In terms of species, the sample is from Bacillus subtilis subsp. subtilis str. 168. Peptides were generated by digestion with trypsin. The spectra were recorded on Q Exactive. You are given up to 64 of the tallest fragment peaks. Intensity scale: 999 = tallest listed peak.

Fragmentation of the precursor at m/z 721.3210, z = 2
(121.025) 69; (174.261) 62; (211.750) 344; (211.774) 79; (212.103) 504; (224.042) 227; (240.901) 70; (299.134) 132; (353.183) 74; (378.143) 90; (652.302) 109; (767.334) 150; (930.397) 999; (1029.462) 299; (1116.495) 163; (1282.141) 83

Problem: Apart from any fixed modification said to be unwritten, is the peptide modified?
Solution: No reportable modification.

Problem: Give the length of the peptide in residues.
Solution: Peptide length = 13 residues.

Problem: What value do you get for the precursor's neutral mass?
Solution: 1440.627 Da = 2 × (m/z − 1.00728).

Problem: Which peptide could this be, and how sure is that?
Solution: GGPNSVYDENSFR
Chance of being right: 99%

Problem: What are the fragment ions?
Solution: 652.302 [y5]; 767.334 [y6]; 930.397 [y7]; 1029.462 [y8]; 1116.495 [y9]; 212.103 [b3]; 299.134 [int(PNS)]